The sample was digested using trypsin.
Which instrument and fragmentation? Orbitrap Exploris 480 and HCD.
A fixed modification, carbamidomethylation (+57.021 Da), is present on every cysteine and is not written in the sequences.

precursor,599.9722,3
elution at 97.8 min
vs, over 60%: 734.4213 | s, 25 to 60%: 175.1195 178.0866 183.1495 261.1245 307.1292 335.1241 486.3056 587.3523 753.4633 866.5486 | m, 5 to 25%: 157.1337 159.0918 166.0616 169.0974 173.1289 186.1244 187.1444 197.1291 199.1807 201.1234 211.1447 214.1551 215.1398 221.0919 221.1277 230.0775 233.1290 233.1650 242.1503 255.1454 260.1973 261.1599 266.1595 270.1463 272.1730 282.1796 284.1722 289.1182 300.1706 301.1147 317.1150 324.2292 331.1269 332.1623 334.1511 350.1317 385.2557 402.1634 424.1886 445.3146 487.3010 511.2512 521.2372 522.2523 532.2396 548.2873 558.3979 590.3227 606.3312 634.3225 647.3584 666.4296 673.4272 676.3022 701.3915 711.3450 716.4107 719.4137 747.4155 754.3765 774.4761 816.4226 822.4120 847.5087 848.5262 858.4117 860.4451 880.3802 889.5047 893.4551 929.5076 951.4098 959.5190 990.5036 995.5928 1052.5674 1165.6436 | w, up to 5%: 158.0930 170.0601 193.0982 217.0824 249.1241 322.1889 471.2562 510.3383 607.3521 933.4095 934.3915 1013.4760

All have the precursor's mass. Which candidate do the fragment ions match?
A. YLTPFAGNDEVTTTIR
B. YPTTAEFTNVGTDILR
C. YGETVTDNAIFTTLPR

YGETVTDNAIFTTLPR, labeled C. Matched b and y ions per candidate: 1 for A, 2 for B and 10 for C.

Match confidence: very high
Peak assignments:
175.12	y(1)
272.17	y(2)
385.26	y(3)
486.31	y(4)
587.35	y(5)
734.42	y(6)
847.51	y(7)
221.09	b(2)
350.13	b(3)
951.41	b(9)
158.09	y(1)-NH3
255.15	y(2)-NH3
716.41	y(6)-H2O
532.24	b(5)-H2O
193.10	a(2)
301.11	int(DNA)
331.13	int(TDN)
402.16	int(TDNA)